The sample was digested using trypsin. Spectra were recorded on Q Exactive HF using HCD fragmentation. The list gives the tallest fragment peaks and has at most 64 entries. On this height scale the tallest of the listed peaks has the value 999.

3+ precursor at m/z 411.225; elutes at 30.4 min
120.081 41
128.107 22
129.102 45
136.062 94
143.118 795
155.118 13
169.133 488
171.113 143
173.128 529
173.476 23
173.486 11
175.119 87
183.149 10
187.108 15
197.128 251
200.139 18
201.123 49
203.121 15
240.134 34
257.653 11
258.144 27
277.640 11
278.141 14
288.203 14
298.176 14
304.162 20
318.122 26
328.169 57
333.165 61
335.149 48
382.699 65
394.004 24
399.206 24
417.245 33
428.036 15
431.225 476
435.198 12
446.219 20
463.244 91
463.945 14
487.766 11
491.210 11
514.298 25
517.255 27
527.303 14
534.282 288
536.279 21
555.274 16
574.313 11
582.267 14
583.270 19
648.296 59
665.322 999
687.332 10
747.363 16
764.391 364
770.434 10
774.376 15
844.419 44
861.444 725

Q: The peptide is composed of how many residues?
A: The peptide has 11 residues.

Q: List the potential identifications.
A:
* AVSIPVMAKC(cam)R (confidence 99%)

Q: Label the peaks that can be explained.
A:
  175.119 y1
  335.149 y2
  463.244 y3
  534.282 y4
  665.322 y5
  333.165 y5(2+)
  764.391 y6
  382.699 y6(2+)
  861.444 y7
  431.225 y7(2+)
  487.766 y8(2+)
  171.113 b2
  258.144 b3
  318.122 y2-NH3
  446.219 y3-NH3
  517.255 y4-NH3
  648.296 y5-NH3
  747.363 y6-NH3
  844.419 y7-NH3
  240.134 b3-H2O
  143.118 a2
  169.133 internal PV-CO
  173.128 internal SI-CO
  187.108 internal VS
  197.128 internal PV
  200.139 internal AK
  201.123 internal SI
  298.176 internal SIP
  328.169 internal PVM
  399.206 internal PVMA
  491.210 internal MAKC(cam)
  527.303 internal PVMAK
  687.332 internal PVMAKC(cam)

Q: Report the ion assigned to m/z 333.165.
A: Peak m/z 333.165 -> y5(2+): the last 5 residues (MAKCR), charge 2+.

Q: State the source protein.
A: Pyridoxal 5'-phosphate synthase subunit PdxS (pdxS, T0CEH5), residues 73 to 83.

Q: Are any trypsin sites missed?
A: Yes; the enzyme missed 1, after K9.